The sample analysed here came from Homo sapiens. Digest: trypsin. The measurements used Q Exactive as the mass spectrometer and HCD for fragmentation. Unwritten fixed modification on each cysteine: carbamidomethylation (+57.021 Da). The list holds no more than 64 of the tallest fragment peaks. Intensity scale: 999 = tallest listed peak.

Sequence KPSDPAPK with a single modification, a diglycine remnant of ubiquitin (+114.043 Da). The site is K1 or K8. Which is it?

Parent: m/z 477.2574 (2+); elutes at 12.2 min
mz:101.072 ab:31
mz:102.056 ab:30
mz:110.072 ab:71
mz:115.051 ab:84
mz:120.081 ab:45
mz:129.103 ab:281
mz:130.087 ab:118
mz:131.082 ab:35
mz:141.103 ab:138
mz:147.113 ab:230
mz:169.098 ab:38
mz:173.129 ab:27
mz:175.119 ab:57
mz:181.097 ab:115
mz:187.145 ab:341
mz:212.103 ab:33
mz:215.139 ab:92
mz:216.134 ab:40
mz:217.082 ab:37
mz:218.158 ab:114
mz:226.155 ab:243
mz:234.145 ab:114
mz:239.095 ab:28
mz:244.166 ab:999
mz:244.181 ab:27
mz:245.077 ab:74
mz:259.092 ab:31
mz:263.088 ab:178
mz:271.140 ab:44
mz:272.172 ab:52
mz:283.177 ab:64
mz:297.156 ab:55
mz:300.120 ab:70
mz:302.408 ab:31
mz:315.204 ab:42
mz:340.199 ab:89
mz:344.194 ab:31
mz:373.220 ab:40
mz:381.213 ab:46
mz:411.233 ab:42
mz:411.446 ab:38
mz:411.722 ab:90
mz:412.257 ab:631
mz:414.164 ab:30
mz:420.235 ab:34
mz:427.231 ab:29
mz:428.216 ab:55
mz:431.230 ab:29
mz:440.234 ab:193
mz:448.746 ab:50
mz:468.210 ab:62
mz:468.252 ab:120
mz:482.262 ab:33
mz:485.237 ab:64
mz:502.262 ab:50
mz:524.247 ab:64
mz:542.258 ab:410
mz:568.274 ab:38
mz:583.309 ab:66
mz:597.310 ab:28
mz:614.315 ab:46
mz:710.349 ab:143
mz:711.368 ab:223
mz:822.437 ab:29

Position of the modification: K1. Written out: K[GG]PSDPAPK. y2 at 244.166, y4 at 412.257 and b4 at 542.258 can be matched with the modification on K1, but not with it on K8.

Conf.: near certain, 99%
Ions assigned:
129.103,y1-H2O
130.087,y1-NH3
141.103,int. PA-CO
147.113,y1
169.098,int. PA
226.155,y2-H2O
244.166,y2
300.120,int. PSD
315.204,y3
340.199,b2
412.257,y4
427.231,b3
468.210,int. PSDPA
468.252,prec-H2O++
524.247,b4-H2O
542.258,b4
614.315,y6
710.349,b6
711.368,y7